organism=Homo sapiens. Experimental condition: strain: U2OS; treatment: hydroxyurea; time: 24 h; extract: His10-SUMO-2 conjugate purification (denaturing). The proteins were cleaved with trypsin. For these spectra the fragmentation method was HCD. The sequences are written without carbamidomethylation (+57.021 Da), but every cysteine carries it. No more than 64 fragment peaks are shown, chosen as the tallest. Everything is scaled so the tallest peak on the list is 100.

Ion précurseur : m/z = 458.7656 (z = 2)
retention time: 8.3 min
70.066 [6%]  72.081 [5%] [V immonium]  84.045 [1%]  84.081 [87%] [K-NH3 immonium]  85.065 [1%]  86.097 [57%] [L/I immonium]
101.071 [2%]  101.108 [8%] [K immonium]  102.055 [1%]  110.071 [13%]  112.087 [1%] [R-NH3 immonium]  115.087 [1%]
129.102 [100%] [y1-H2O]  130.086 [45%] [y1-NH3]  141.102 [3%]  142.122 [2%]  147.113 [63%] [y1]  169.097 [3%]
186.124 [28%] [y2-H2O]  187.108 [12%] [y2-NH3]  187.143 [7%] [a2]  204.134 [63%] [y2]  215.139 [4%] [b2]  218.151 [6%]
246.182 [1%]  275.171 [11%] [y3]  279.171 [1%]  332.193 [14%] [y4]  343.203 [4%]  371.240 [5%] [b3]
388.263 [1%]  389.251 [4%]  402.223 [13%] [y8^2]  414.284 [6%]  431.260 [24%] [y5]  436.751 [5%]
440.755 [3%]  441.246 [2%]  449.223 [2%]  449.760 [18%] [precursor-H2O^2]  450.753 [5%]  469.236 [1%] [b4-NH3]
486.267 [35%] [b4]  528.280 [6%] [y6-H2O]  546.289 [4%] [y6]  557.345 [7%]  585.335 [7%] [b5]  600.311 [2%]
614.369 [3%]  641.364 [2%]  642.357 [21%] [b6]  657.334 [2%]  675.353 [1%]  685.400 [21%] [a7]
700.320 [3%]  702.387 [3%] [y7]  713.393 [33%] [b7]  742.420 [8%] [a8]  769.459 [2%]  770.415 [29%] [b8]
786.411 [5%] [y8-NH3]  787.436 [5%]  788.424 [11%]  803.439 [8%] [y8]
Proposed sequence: ITRDVGAGK
Assignment confidence: 99%
Alternative assignments: n/a
PTMs: none; Mass error: +3.1 ppm; Order taken from the database: none